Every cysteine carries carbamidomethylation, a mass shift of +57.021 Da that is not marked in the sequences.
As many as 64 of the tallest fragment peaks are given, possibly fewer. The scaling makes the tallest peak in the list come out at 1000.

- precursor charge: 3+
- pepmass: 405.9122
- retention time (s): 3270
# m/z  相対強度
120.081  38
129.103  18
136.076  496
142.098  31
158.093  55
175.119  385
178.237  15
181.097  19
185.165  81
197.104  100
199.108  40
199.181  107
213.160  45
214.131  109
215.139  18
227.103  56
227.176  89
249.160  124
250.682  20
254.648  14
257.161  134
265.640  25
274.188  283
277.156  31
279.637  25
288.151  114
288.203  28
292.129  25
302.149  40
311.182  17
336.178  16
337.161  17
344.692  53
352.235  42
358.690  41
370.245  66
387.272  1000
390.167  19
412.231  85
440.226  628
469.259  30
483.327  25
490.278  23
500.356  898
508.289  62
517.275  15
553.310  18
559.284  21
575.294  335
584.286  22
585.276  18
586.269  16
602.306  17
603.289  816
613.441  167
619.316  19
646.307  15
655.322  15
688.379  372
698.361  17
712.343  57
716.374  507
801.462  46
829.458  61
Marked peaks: 175.119 [y1+ +R] | 274.188 [y2+ +V] | 387.272 [y3+ +L] | 500.356 [y4+ +I] | 250.682 [y4++] | 613.441 [y5+ +L] | 214.131 [b2+ +GR] | 311.182 [b3+ +P] | 440.226 [b4+ +E] | 603.289 [b5+ +Y] | 302.149 [b5++] | 716.374 [b6+ +L] | 358.690 [b6++] | 829.458 [b7+ +I] | 158.093 [y1-NH3+] | 257.161 [y2-NH3+] | 370.245 [y3-NH3+] | 483.327 [y4-NH3+] | 197.104 [b2-NH3+] | 585.276 [b5-H2O+] | 586.269 [b5-NH3+] | 698.361 [b6-H2O+] | 412.231 [a4+] | 575.294 [a5+] | 688.379 [a6+] | 801.462 [a7+] | 185.165 [int(LV-CO)] | 199.108 [int(PE-CO)] | 199.181 [int(LI-CO)] | 213.160 [int(LV)] | 227.103 [int(PE)] | 227.176 [int(LI)] | 249.160 [int(YL-CO)] | 277.156 [int(YL)] | 390.167 [int(PEY)] | 136.076 [imm. Y]
Leading candidate: GRPEYLILVR
Est. probability: 99%
Other contenders: none close
Modified residues: none | Molecular formula: C56H94N16O14 | Theoretical neutral mass: 1214.7135 Da | Error: +1.0 ppm | Cleavages seen: 8 of 9 | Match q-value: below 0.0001 | Observed mass: 1214.715 Da | Stretches of unproven order: G1-R2

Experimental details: Sample: Moorella thermoacetica ATCC 39073. Sample conditions: strain: ATCC 39073. Enzyme: trypsin. The fragmentation method was HCD, and the measurements were made on Orbitrap Fusion Lumos.